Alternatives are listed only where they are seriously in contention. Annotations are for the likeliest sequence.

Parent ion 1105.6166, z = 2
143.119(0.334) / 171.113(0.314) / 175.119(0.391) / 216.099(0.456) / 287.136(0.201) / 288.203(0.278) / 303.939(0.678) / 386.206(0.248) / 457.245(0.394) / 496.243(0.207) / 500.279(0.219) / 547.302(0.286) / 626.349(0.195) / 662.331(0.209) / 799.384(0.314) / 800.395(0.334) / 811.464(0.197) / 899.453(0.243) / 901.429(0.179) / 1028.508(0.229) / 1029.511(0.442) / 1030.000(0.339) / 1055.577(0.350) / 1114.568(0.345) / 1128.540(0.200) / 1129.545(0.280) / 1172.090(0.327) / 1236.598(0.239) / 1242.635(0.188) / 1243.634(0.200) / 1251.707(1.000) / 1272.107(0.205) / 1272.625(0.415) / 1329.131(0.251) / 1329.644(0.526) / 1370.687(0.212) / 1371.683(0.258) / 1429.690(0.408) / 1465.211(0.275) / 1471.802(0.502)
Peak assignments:
- y1 +R, 175.119
- y2 +I, 288.203
- y4 +PD, 500.279
- y7 +PLT, 811.464
- y9 +PF, 1055.577
- y11 +PV, 1251.707
- y13 +GY, 1471.802
- b6, 626.349
- y3-NH3, 386.206
- b5-NH3, 496.243
- a3, 287.136
- internal-YPVP, 457.245
Best candidate: QADVVLLGYPVPFPLTPDIR [fairly confident]
Molecular formula: C105H164N24O28
Precursor error: +1.8 ppm
Explained intensity: 32%
Backbone bonds with an ion: 8 of 19
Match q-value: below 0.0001
Organism: Mus musculus
Neutral mass: 2209.219 Da
Order not fixed by the main ion series: Q1-L6, G8-Y9, P10-V11, P12-F13, P14-T16, P17-D18

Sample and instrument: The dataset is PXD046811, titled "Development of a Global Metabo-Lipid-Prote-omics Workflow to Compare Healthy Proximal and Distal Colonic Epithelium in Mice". The sample material stems from Mus musculus. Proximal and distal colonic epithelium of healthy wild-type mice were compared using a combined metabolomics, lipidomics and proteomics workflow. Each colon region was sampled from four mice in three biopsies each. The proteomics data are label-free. Sample conditions: genotype: wild type; health: healthy. Protease used: trypsin. Data were collected with HCD fragmentation on Q Exactive HF-X.